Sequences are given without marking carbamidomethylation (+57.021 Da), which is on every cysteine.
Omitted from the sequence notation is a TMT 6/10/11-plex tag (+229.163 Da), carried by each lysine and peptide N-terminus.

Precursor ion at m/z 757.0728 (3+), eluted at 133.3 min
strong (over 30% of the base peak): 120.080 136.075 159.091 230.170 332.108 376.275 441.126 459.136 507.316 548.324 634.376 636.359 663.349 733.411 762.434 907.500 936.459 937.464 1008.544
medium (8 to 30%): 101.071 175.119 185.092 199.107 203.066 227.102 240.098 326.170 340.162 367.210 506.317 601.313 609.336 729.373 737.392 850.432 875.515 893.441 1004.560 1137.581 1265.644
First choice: LYQQLEQETGIQTGYIR 99%
Elemental formula: C98[13C]4H162N25[15N]O32; Monoisotopic mass: 2268.1953 Da; Mass error: +0.6 ppm; Bond coverage: 11 of 16; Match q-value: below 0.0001; Protein's organism: Felis catus; Order not fixed by the main ion series: L1-Y2, G10-I11, T13-I16
Explained peaks: 101.071 [Imm-Q], 136.075 [Imm-Y], 175.119 [y1], 230.170 [cleaved tag], 506.317 [b2], 609.336 [y5], 634.376 [b3], 737.392 [y6], 762.434 [b4], 875.515 [b5], 907.500 [y8], 1004.560 [b6], 1008.544 [y9], 1137.581 [y10], 1265.644 [y11]

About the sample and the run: The sample is from Felis catus. Experimental condition: material: kidney cortex. Proteins were proteolysed with trypsin. Acquisition instrument: Orbitrap Fusion Lumos.